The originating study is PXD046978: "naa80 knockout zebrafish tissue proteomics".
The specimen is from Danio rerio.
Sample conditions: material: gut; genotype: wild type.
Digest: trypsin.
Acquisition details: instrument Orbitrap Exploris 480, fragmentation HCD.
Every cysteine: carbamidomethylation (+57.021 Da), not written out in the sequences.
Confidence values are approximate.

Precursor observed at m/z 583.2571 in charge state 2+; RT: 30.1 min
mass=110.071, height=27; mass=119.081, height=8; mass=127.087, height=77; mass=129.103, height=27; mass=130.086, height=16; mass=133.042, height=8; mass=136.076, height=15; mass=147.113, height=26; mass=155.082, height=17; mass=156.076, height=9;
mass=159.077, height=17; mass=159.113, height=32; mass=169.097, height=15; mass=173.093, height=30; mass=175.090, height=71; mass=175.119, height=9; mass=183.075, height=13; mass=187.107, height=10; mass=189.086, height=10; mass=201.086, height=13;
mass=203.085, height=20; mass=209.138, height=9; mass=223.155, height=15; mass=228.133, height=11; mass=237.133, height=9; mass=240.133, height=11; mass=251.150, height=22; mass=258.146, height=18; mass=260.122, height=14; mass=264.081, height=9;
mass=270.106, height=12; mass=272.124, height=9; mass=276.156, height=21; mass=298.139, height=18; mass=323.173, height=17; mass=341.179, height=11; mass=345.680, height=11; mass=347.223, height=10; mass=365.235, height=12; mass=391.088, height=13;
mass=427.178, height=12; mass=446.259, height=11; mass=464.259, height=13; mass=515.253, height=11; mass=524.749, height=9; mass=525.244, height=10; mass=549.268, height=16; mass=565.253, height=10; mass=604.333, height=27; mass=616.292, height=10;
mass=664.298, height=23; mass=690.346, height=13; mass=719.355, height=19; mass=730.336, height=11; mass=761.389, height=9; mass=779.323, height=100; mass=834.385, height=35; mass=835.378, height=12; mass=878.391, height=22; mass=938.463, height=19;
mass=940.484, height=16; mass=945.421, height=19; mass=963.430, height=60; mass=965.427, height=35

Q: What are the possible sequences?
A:
1. EASVDDCIEK [99%]

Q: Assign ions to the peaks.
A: 129.103 y1-18, 130.086 y1-17, 133.042 imm(C(cam)), 147.113 y1, 173.093 a2, 183.075 b2-18, 201.086 b2, 258.146 y2-18, 260.122 a3, 270.106 b3-18, 276.156 y2, 391.088 DDC internal, 549.268 y4, 664.298 y5, 779.323 y6, 878.391 y7, 965.427 y8

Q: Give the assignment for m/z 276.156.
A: The ion y2 accounts for m/z 276.156: the last 2 residues (EK), charge 1+.